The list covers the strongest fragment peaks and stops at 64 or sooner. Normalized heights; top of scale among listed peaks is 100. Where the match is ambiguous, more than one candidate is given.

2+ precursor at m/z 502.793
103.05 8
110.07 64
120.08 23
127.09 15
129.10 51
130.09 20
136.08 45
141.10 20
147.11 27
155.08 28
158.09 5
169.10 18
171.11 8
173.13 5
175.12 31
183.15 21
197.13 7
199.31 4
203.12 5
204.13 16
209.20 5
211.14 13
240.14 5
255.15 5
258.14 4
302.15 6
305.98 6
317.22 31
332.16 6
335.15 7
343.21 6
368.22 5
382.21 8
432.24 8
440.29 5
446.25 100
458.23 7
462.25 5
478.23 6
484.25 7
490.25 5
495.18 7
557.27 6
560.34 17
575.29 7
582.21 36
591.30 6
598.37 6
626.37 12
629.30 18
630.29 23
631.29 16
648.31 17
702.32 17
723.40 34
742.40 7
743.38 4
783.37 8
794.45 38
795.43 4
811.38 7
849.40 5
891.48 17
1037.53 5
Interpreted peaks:
y1-H2O	129.10
y1-NH3	130.09
Y immonium	136.08
y1	147.11
a2	183.15
y2	204.13
b2	211.14
y3	317.22
y4	432.24
y8^2	446.25
int(AYKD)	478.23
y5	560.34
y6	723.40
y8	891.48
Call: LPAYKDLGK
ID confidence: confident
Other contenders: none close
Modified residues: none | Elemental formula: C47H77N11O13 | Calculated monoisotopic mass: 1003.5702 Da | Share of listed intensity explained: 41% | Protein match: Large ribosomal subunit protein uL3m (MRPL3, P09001) | Position in protein: 304-312

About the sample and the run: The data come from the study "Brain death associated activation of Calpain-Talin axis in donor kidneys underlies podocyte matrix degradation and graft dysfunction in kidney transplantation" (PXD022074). Derived from Homo sapiens. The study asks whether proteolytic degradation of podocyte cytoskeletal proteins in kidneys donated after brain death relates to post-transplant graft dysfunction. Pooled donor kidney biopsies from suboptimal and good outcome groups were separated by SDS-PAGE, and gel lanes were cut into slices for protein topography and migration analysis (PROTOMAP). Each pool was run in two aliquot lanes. Recorded for this sample: run type: fraction series; material: kidney cortex biopsy, pooled; fraction: gel slice 16. Protease for the digest: trypsin. Data were collected on Q Exactive HF.